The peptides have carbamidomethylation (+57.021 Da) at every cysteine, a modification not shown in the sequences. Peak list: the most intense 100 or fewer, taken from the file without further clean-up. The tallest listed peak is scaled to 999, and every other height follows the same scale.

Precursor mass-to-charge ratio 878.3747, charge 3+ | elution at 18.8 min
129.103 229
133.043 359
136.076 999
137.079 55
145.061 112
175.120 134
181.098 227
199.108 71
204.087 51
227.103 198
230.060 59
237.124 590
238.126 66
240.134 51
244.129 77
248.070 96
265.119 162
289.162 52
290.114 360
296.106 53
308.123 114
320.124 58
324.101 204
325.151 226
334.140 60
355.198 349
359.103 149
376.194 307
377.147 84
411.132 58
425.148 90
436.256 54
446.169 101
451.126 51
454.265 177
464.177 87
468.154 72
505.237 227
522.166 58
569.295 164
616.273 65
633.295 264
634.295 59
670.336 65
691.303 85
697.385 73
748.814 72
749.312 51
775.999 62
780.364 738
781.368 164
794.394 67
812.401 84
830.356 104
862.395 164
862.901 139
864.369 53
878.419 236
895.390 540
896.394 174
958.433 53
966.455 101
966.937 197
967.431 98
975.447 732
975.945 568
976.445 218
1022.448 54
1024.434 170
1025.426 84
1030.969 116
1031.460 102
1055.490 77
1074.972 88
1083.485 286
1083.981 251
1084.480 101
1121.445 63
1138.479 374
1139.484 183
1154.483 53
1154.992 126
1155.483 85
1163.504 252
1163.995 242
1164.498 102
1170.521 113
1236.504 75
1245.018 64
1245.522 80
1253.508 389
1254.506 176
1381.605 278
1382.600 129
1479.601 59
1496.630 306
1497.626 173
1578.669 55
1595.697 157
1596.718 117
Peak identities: 175.120 [y1 +R], 289.162 [y2 +N], 376.194 [y3 +S], 505.237 [y4 +E], 633.295 [y5 +Q], 780.364 [y6 +F], 895.390 [y7 +D], 1024.434 [y8 +E], 1138.479 [y9 +N], 1253.508 [y10 +D], 1381.605 [y11 +K], 691.303 [y11^2+], 1496.630 [y12 +D], 748.814 [y12^2+], 1595.697 [y13 +V], 862.395 [y14^2+ +K], 975.447 [y16^2+ +PE], 1083.485 [y18^2+ +SE], 1163.504 [y19^2+ +C], 775.999 [y19^3+], 830.356 [y20^3+ +Y], 145.061 [b1 +[Carbamyl]-T], 308.123 [b2 +Y], 468.154 [b3 +C], 616.273 [y5-17], 1121.445 [y9-17], 1479.601 [y12-17], 1578.669 [y13-17], 966.937 [y16-17^2+], 1030.969 [y17-18^2+], 1074.972 [y18-17^2+], 1154.483 [y19-18^2+], 1154.992 [y19-17^2+], 290.114 [b2-18], 199.108 [EP-28 internal], 227.103 [EP internal], 230.060 [CS-18 internal], 244.129 [DK internal], 248.070 [CS internal], 296.106 [YC-28 internal], 324.101 [YC internal], 355.198 [PEK internal], 411.132 [YCS internal], 454.265 [PEKV internal], 569.295 [PEKVD internal], 697.385 [PEKVDK internal], 133.043 [immonium C(cam)], 136.076 [immonium Y], 137.079 [immonium Y isotope], 634.295 [y5 isotope], 749.312 [y12^2+ isotope], 781.368 [y6 isotope], 862.901 [y14^2+ isotope], 896.394 [y7 isotope], 967.431 [y16-17^2+ isotope], 975.945 [y16^2+ isotope], 976.445 [y16^2+ 2nd isotope], 1083.981 [y18^2+ isotope], 1084.480 [y18^2+ 2nd isotope], 1139.484 [y9 isotope], 1254.506 [y10 isotope], 1382.600 [y11 isotope], 1497.626 [y12 isotope]
Proposed peptide: [Carbamyl]-TYCSEPEKVDKDNEDFQESNR, probable, 90%
Mods: carbamylation on the N-terminus
Elemental formula: C107H161N31O45S
Monoisotopic mass: 2632.0984 Da
Mass error: +1.5 ppm
Bond coverage: 18 of 20
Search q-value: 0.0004
From protein: Ceruloplasmin (CP, P00450)
Taxon: Homo sapiens
Observed mass: 2632.102 Da
Residues the ladder does not order: S4-E5, P6-E7

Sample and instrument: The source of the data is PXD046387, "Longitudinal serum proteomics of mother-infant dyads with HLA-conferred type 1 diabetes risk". This sample is of Homo sapiens origin. The sample: material: serum; clinical group: HLA-conferred type 1 diabetes risk. Cleavage enzyme: trypsin. The instrument was Q Exactive HF, and the fragmentation method was HCD.